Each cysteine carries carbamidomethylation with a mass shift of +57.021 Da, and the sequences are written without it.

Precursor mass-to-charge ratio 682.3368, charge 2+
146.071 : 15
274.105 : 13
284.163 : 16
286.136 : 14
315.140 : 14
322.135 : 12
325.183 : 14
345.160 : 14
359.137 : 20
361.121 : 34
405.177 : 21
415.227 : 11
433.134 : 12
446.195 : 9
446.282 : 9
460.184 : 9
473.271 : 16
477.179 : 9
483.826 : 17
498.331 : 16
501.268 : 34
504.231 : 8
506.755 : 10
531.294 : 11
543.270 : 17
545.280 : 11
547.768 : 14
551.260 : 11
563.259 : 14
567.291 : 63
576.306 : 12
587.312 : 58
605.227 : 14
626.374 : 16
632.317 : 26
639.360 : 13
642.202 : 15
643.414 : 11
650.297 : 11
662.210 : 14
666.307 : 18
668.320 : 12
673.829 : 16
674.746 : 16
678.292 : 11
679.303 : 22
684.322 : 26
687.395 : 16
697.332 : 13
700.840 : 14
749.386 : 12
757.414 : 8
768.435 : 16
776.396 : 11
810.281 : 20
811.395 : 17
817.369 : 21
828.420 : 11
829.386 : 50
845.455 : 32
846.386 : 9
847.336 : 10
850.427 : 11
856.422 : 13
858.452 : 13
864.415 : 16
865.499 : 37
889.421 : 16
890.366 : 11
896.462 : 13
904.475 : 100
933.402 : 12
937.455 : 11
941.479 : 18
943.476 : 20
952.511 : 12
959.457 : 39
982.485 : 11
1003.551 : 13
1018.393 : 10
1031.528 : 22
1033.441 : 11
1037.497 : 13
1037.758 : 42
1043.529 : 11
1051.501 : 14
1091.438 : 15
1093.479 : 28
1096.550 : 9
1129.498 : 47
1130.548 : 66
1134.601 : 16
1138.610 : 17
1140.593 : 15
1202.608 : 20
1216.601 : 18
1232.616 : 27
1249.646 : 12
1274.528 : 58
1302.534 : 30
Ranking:
  NDMVFAVGPAGTGK (prob. 99%)
Elemental formula: C59H94N16O19S; Mass error: -0.8 ppm; Share of listed intensity explained: 18%; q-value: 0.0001; Organism: Flavobacterium johnsoniae; Residues whose order the peaks leave open: G8-K14
Labelled peaks: 361.121 = b3; 415.227 = y5-18; 460.184 = b4; 587.312 = y7; 650.297 = a6; 673.829 = prec-17^2; 678.292 = b6; 757.414 = y9; 817.369 = b8-17; 904.475 = y10; 1003.551 = y11; 1134.601 = y12; 1232.616 = y13-17; 1249.646 = y13

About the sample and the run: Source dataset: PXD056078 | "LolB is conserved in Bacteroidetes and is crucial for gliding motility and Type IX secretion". Source organism: Flavobacterium johnsoniae. Protease for the digest: trypsin. The data come from timsTOF Pro.